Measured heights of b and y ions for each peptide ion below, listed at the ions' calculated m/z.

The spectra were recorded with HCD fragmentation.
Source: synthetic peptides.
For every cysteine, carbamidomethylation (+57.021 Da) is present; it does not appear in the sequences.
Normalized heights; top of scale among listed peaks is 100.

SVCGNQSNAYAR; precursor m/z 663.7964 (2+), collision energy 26
175.119 7 y1
187.108 12 b2
246.156 13 y2
347.138 13 b3
404.160 2 b4
409.219 13 y3
462.220 2 y8++
480.257 8 y4
518.203 3 b5
570.746 100 y10++
594.299 12 y5
620.280 3 y11++
646.261 6 b6
681.331 34 y6
809.390 21 y7
918.373 1 b9
923.433 15 y8
980.454 50 y9
1140.485 35 y10

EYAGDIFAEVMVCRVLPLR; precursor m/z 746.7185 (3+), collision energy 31
175.119 7 y1
293.113 12 b2
364.150 2 b3
377.258 1 y6++
385.256 4 y3
457.274 1 y7++
498.340 1 y4
506.808 3 y8++
536.199 2 b5
572.328 6 y9++
597.408 1 y5
621.862 12 y10++
649.283 1 b6
686.384 16 y11++
721.902 49 y12++
795.436 100 y13++
851.978 37 y14++
909.492 14 y15++
938.003 44 y16++
973.521 56 y17++
1055.053 1 y18++

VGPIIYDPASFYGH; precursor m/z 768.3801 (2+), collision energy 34
156.077 40 y1
157.097 3 b2
213.098 41 y2
254.150 27 b3
367.234 20 b4
376.162 45 y3
389.680 1 y7++
447.193 3 y8++
480.318 7 b5
523.230 19 y4
610.262 23 y5
643.381 1 b6
681.299 14 y6
690.335 3 y12++
758.408 1 b7
778.352 100 y7
893.379 18 y8
1056.442 36 y9
1169.526 25 y10
1282.610 4 y11
1379.663 1 y12
1436.684 1 y13

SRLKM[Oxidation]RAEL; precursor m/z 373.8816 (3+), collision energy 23
132.102 28 y1
243.163 4 b4++
244.140 8 b2
357.224 10 b3
382.210 2 y6++
394.732 5 b6++
430.250 10 b7++
438.752 3 y7++
485.319 11 b4
488.283 6 y4
494.771 100 b8++
635.318 14 y5

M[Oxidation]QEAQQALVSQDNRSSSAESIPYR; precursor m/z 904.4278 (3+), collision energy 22
175.119 1 y1
276.101 52 b2
405.144 39 b3
435.235 15 y3
476.181 25 b4
548.319 1 y4
604.240 16 b5
626.818 2 y11++
635.351 5 y5
683.839 11 y12++
732.298 13 b6
741.353 10 y13++
764.394 2 y6
803.335 11 b7
805.382 16 y14++
808.378 3 b14++
835.431 3 y7
848.898 100 y15++
895.410 7 b16++
898.432 76 y16++
916.419 13 b8
922.463 2 y8
954.974 39 y17++
990.493 44 y18++
1015.488 15 b9
1038.966 3 b19++
1054.522 40 y19++
1102.520 3 b10
1118.551 40 y20++
1139.024 5 b21++
1154.070 48 y21++
1218.591 45 y22++
1282.620 2 y23++